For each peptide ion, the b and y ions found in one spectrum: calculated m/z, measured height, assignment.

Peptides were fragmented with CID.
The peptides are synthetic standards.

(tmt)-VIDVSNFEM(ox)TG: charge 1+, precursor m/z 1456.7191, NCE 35
442.323 ; intensité 6 "b2"
557.350 ; intensité 63 "b3"
656.418 ; intensité 34 "b4"
743.450 ; intensité 21 "b5"
857.493 ; intensité 35 "b6"
1004.561 ; intensité 57 "b7"
1128.488 ; intensité 2 "y10"
1133.604 ; intensité 100 "b8"
1280.639 ; intensité 26 "b9"
1381.687 ; intensité 20 "b10"

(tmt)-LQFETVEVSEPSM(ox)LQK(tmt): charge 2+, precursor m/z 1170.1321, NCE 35
343.254 ; intensité 4 "b1"
376.276 ; intensité 10 "y1"
471.313 ; intensité 15 "b2"
504.334 ; intensité 10 "y2"
617.418 ; intensité 10 "y3"
618.381 ; intensité 16 "b3"
746.400 ; intensité 3 "y11^2"
747.424 ; intensité 40 "b4"
764.454 ; intensité 2 "y4"
848.472 ; intensité 33 "b5"
851.486 ; intensité 2 "y5"
947.540 ; intensité 56 "b6"
948.539 ; intensité 95 "y6"
1076.583 ; intensité 100 "b7"
1077.581 ; intensité 48 "y7"
1175.651 ; intensité 41 "b8"
1262.683 ; intensité 26 "b9"
1263.682 ; intensité 35 "y9"
1391.726 ; intensité 61 "b10"
1392.724 ; intensité 58 "y10"
1488.778 ; intensité 1 "b11"
1491.793 ; intensité 8 "y11"
1575.810 ; intensité 5 "b12"
1592.840 ; intensité 12 "y12"
1721.883 ; intensité 5 "y13"
1722.846 ; intensité 4 "b13"
1835.930 ; intensité 2 "b14"
1868.951 ; intensité 5 "y14"
1963.988 ; intensité 6 "b15"
1997.010 ; intensité 2 "y15"

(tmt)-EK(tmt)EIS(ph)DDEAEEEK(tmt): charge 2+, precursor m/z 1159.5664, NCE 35
359.213 ; intensité 2 "b1"
376.276 ; intensité 23 "y1"
505.318 ; intensité 17 "y2"
539.759 ; intensité 1 "y7^2"
634.361 ; intensité 24 "y3"
716.471 ; intensité 19 "b2"
763.404 ; intensité 9 "y4"
778.368 ; intensité 4 "b9^2"
801.835 ; intensité 2 "y11^2"
834.441 ; intensité 25 "y5"
842.890 ; intensité 2 "b10^2"
845.513 ; intensité 38 "b3"
907.411 ; intensité 1 "b11^2"
958.597 ; intensité 33 "b4"
963.483 ; intensité 80 "y6"
971.932 ; intensité 23 "b12^2"
980.464 ; intensité 9 "y12^2"
1078.510 ; intensité 100 "y7"
1125.596 ; intensité 2 "b5"
1193.537 ; intensité 29 "y8"
1240.623 ; intensité 37 "b6"
1355.650 ; intensité 32 "b7"
1360.536 ; intensité 11 "y9"
1473.620 ; intensité 4 "y10"
1484.692 ; intensité 8 "b8"
1555.729 ; intensité 5 "b9"
1684.772 ; intensité 4 "b10"
1813.814 ; intensité 3 "b11"
1942.857 ; intensité 5 "b12"
1959.920 ; intensité 2 "y12"

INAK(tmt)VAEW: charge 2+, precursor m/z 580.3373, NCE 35
205.097 ; intensité 14 "y1"
228.134 ; intensité 4 "b2"
299.171 ; intensité 3 "b3"
328.718 ; intensité 2 "b4^2"
334.140 ; intensité 10 "y2"
378.252 ; intensité 4 "b5^2"
405.177 ; intensité 14 "y3"
413.771 ; intensité 17 "b6^2"
431.255 ; intensité 2 "y5^2"
466.774 ; intensité 3 "y6^2"
478.292 ; intensité 100 "b7^2"
504.245 ; intensité 11 "y4"
523.795 ; intensité 12 "y7^2"
656.429 ; intensité 18 "b4"
755.498 ; intensité 31 "b5"
826.535 ; intensité 54 "b6"
861.503 ; intensité 6 "y5"
932.540 ; intensité 8 "y6"
955.577 ; intensité 23 "b7"

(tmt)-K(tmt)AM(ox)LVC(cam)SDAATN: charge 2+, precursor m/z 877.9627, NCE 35
587.428 ; intensité 5 "b1"
589.346 ; intensité 5 "b6^2"
632.862 ; intensité 3 "b7^2"
658.465 ; intensité 34 "b2"
690.375 ; intensité 64 "b8^2"
725.894 ; intensité 36 "b9^2"
738.272 ; intensité 2 "y7"
761.412 ; intensité 63 "b10^2"
805.501 ; intensité 3 "b3"
811.936 ; intensité 47 "b11^2"
837.341 ; intensité 100 "y8"
918.585 ; intensité 2 "b4"
1017.653 ; intensité 8 "b5"
1177.684 ; intensité 2 "b6"

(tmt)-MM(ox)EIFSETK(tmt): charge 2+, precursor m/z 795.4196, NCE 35
361.211 ; intensité 35 "b1"
376.276 ; intensité 47 "y1"
477.323 ; intensité 100 "y2"
508.246 ; intensité 11 "b2"
606.366 ; intensité 31 "y3"
615.318 ; intensité 2 "y8^2"
637.289 ; intensité 43 "b3"
693.398 ; intensité 72 "y4"
750.373 ; intensité 54 "b4"
840.466 ; intensité 91 "y5"
897.441 ; intensité 32 "b5"
953.551 ; intensité 60 "y6"
984.473 ; intensité 16 "b6"
1082.593 ; intensité 30 "y7"
1113.516 ; intensité 42 "b7"
1214.563 ; intensité 21 "b8"
1229.629 ; intensité 26 "y8"

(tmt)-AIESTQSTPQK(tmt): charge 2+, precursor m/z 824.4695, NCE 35
301.207 ; intensité 14 "b1"
376.276 ; intensité 28 "y1"
414.291 ; intensité 19 "b2"
504.334 ; intensité 3 "y2"
509.790 ; intensité 2 "y7^2"
543.334 ; intensité 31 "b3"
601.387 ; intensité 100 "y3"
617.827 ; intensité 1 "y9^2"
630.366 ; intensité 13 "b4"
674.370 ; intensité 4 "y10^2"
702.435 ; intensité 20 "y4"
731.414 ; intensité 14 "b5"
789.467 ; intensité 36 "y5"
859.472 ; intensité 22 "b6"
917.525 ; intensité 12 "y6"
946.504 ; intensité 22 "b7"
1018.573 ; intensité 14 "y7"
1047.552 ; intensité 33 "b8"
1105.605 ; intensité 24 "y8"
1234.648 ; intensité 22 "y9"
1272.663 ; intensité 11 "b10"
1347.732 ; intensité 11 "y10"

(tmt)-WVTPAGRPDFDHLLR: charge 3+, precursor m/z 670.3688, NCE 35
288.203 ; intensité 1 "y2"
416.250 ; intensité 4 "b1"
499.293 ; intensité 15 "b7^2"
506.764 ; intensité 2 "y8^2"
515.318 ; intensité 6 "b2"
538.346 ; intensité 55 "y4"
547.819 ; intensité 1 "b8^2"
584.815 ; intensité 2 "y9^2"
605.333 ; intensité 40 "b9^2"
613.325 ; intensité 3 "y10^2"
616.366 ; intensité 9 "b3"
648.844 ; intensité 17 "y11^2"
653.373 ; intensité 6 "y5"
678.867 ; intensité 1 "b10^2"
697.370 ; intensité 4 "y12^2"
736.380 ; intensité 100 "b11^2"
747.894 ; intensité 4 "y13^2"
784.456 ; intensité 2 "b5"
797.428 ; intensité 8 "y14^2"
800.441 ; intensité 14 "y6"
804.910 ; intensité 12 "b12^2"
841.477 ; intensité 5 "b6"
861.452 ; intensité 6 "b13^2"
915.468 ; intensité 1 "y7"
917.994 ; intensité 11 "b14^2"
1012.521 ; intensité 11 "y8"

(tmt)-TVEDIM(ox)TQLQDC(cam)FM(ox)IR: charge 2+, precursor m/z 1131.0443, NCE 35
559.329 ; intensité 20 "b3"
674.356 ; intensité 100 "b4"
742.337 ; intensité 40 "y5"
787.440 ; intensité 30 "b5"
857.364 ; intensité 10 "y6"
934.475 ; intensité 10 "b6"
985.423 ; intensité 10 "y7"
1035.523 ; intensité 10 "b7"
1098.507 ; intensité 20 "y8"
1163.582 ; intensité 10 "b8"
1276.666 ; intensité 10 "b9"
1327.613 ; intensité 10 "y10"
1404.724 ; intensité 10 "b10"
1519.751 ; intensité 40 "b11"
1587.733 ; intensité 20 "y12"

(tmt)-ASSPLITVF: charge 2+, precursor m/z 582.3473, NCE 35
366.202 ; intensité 50 "y3"
798.492 ; intensité 100 "b6"
899.540 ; intensité 75 "b7"

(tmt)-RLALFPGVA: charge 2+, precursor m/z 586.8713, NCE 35
189.123 ; intensité 2 "y2"
342.242 ; intensité 3 "b4^2"
343.198 ; intensité 30 "y4"
386.271 ; intensité 4 "b1"
415.776 ; intensité 22 "b5^2"
464.303 ; intensité 41 "b6^2"
490.266 ; intensité 9 "y5"
492.813 ; intensité 98 "b7^2"
499.355 ; intensité 2 "b2"
542.347 ; intensité 100 "b8^2"
570.393 ; intensité 7 "b3"
683.477 ; intensité 16 "b4"
787.471 ; intensité 2 "y8"
830.545 ; intensité 74 "b5"
984.619 ; intensité 22 "b7"